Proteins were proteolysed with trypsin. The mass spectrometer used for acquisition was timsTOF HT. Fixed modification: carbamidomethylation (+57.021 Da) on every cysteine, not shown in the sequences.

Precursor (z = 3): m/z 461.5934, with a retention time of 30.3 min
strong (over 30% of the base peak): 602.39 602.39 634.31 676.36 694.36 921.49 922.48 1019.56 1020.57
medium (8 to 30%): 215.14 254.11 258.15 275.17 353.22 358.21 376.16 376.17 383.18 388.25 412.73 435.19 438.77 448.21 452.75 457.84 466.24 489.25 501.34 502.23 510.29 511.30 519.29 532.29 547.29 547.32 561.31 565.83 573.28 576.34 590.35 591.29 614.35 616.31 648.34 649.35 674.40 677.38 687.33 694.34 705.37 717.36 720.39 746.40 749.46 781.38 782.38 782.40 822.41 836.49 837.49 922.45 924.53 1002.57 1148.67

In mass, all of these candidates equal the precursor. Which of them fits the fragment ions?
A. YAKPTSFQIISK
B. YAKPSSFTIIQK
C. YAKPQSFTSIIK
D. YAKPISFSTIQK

Best fit: B

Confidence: confident
Fragment annotation: 275.17 [y2]; 388.25 [y3]; 501.34 [y4]; 602.39 [y5]; 749.46 [y6]; 836.49 [y7]; 1020.57 [y9]; 1148.67 [y10]; 547.29 [b5]; 634.31 [b6]; 781.38 [b7]; 258.15 [y2-NH3]; 1002.57 [y9-H2O]; 565.83 [y10-H2O^2]; 616.31 [b6-H2O]; 489.25 [b9-H2O^2]